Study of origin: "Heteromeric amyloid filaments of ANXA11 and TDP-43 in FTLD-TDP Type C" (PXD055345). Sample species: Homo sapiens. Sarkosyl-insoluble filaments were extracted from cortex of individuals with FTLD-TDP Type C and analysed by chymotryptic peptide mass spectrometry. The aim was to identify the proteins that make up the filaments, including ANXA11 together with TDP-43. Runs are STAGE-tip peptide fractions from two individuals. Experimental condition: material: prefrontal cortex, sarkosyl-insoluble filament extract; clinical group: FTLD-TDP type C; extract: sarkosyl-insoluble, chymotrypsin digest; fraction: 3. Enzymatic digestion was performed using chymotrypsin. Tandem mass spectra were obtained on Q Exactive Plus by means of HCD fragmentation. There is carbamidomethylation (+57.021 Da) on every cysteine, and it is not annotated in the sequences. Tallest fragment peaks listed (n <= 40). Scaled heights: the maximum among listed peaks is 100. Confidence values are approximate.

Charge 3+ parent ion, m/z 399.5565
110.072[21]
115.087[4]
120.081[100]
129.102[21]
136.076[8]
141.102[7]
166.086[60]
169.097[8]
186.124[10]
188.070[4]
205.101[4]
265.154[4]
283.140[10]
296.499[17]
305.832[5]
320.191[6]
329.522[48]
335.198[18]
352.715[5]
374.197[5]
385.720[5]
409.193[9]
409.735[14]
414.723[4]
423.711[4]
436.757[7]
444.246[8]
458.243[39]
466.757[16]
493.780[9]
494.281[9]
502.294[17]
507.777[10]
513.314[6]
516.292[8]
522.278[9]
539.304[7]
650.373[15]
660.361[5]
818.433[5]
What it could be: {"HRDLKPANVF": "low", "HRDIKPANVF": "low"}
The I/L forms fit the peaks equally well.
Precursor neutral mass: 1195.648 Da
Fragment ions under the best match: 110.072 H immonium | 120.081 F immonium | 141.102 internal PA-CO | 166.086 y(1) | 169.097 internal PA | 205.101 b(3)++ | 265.154 y(2) | 283.140 internal PAN | 409.193 b(3) | 409.735 b(7)++ | 458.243 b(8)-NH3++ | 466.757 b(8)++ | 494.281 a(4) | 507.777 b(9)-NH3++ | 513.314 internal RDLK | 516.292 b(9)++ | 522.278 b(4) | 650.373 b(5)